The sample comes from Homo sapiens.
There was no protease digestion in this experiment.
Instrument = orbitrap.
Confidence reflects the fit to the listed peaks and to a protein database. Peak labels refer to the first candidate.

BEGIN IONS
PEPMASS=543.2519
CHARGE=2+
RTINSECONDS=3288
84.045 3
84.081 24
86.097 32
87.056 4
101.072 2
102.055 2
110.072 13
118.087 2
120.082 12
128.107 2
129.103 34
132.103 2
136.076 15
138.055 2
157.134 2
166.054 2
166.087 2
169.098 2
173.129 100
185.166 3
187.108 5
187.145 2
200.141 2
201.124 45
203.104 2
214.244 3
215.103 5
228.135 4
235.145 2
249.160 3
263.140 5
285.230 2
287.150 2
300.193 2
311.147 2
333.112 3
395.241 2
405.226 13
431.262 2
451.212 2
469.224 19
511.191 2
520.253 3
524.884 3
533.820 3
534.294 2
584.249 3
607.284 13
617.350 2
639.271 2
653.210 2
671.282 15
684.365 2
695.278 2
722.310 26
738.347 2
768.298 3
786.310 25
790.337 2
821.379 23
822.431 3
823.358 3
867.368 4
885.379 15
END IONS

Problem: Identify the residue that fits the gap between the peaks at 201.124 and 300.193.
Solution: Peak-to-peak difference 99.069; matches valine (V), residue mass 99.068.

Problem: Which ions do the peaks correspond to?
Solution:
| m/z | ion |
|---|---|
| 166.054 | y(1) +M(ox) |
| 469.224 | y(3) +FR |
| 584.249 | y(4) +D |
| 671.282 | y(5) +S |
| 786.310 | y(6) +D |
| 885.379 | y(7) +V |
| 201.124 | b(2) +SL |
| 300.193 | b(3) +V |
| 102.055 | y(1)-64 |
| 405.226 | y(3)-64 |
| 451.212 | y(3)-18 |
| 520.253 | y(4)-64 |
| 607.284 | y(5)-64 |
| 722.310 | y(6)-64 |
| 768.298 | y(6)-18 |
| 821.379 | y(7)-64 |
| 867.368 | y(7)-18 |
| 173.129 | a(2) |
| 187.108 | internal VD-28 |
| 215.103 | internal VD |
| 86.097 | imm(L/I) |
| 120.082 | imm(F) |

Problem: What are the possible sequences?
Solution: SLVDSDFRM(ox) [99%]